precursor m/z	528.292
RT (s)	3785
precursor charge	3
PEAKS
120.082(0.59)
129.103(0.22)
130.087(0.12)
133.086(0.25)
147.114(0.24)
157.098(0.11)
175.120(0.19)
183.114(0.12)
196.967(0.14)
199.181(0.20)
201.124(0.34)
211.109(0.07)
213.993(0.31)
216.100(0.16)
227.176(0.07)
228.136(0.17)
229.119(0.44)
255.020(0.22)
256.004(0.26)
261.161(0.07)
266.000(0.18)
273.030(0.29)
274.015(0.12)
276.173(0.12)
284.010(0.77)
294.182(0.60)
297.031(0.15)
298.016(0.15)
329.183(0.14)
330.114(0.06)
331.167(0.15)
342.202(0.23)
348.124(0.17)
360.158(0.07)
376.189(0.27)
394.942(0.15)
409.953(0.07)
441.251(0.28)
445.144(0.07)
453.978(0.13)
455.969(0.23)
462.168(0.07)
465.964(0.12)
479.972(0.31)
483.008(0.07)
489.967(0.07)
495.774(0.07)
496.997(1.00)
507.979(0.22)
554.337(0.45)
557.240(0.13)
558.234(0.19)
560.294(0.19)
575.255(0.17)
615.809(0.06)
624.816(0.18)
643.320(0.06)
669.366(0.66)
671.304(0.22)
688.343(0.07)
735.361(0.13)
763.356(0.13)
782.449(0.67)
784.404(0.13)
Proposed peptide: LNTMDLLLDLFFK - almost certain, 99%
Mods: none; Explained intensity: 42%; Cleavages seen: 10 of 12; From protein: Serine/threonine-protein phosphatase 6 regulatory subunit 2 (PPP6R2, O75170); Residues: 368-380; Neutral mass: 1581.854 Da
Peak identities:
| m/z | ion |
|---|---|
| 120.082 | F immonium |
| 129.103 | y1-18 |
| 130.087 | y1-17 |
| 147.114 | y1 |
| 211.109 | b2-17 |
| 228.136 | b2 |
| 276.173 | y2-18 |
| 294.182 | y2 |
| 329.183 | b3 |
| 330.114 | internal-TMD-18 |
| 342.202 | internal-DLL |
| 348.124 | internal-TMD |
| 360.158 | internal-MDL |
| 376.189 | internal-DLF |
| 441.251 | y3 |
| 462.168 | internal-NTMD |
| 554.337 | y4 |
| 557.240 | b5-18 |
| 575.255 | b5 |
| 669.366 | y5 |
| 671.304 | b6-17 |
| 688.343 | b6 |
| 782.449 | y6 |
| 784.404 | b7-17 |

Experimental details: organism=Homo sapiens. The proteins underwent trypsin digestion. Precursor fragmentation: HCD.